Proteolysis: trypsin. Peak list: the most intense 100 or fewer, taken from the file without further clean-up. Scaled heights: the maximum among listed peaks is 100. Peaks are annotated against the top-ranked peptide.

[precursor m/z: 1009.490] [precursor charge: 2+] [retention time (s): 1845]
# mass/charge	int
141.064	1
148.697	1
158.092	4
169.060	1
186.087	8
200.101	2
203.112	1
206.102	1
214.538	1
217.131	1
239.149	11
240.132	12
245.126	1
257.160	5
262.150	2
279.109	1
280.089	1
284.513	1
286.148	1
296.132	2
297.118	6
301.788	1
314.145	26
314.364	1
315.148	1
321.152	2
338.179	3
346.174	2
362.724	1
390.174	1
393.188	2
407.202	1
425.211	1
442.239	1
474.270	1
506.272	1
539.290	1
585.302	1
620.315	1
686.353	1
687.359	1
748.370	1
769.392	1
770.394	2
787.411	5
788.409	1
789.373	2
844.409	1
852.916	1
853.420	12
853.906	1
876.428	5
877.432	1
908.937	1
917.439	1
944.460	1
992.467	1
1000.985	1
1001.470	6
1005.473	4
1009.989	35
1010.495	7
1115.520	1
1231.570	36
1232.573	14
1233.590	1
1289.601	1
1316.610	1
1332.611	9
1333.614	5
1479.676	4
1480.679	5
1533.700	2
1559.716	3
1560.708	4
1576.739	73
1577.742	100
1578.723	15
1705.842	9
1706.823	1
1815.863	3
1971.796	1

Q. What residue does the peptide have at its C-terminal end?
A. It is arginine (R).

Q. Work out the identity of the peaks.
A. y_13 13C at 1577.742, y_13 at 1576.739, y_10 at 1231.570, b_3 at 314.145, y_10 13C at 1232.573, y_11 at 1332.611, b_2 at 186.087, b_3-NH3 at 297.118, y_12 13C at 1480.679, b_7 at 787.411, y_11 13C at 1333.614, int(QK) at 257.160, y_7 at 876.428, a_2 at 158.092, y_12 at 1479.676, y_13-NH3 13C at 1560.708, y_8 at 1005.473, y_13-NH3 at 1559.716, y_15-NH3 at 1815.863, int(AQ) at 200.101, b_3-H2O at 296.132, int(PFT) at 346.174, y_3 at 393.188, y_2 at 262.150, y_2-NH3 at 245.126, y_14^2 at 852.916, b_4 at 442.239, b_6 at 686.353, parent-NH3^2 at 1000.985, int(KPFT) at 474.270, b_5 at 539.290, y_6 at 748.370, y_14-NH3^2 at 844.409, y_4 at 506.272, b_4-NH3 at 425.211, y_5 at 620.315, b_7-H2O at 769.392, b_2-NH3 at 169.060, a_3 at 286.148, b_6 13C at 687.359, y_7 13C at 877.432, b_7 13C at 788.409, b_3 13C at 315.148

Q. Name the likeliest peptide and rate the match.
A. NAQKPFTPEEQQNLMSR
Assignment confidence: 0.99

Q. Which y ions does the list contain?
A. y2, y3, y4, y5, y6, y7, y8, y10, y11, y12, y13 and y14.

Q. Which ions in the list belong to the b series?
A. b2, b3, b4, b5, b6 and b7.

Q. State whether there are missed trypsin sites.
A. None.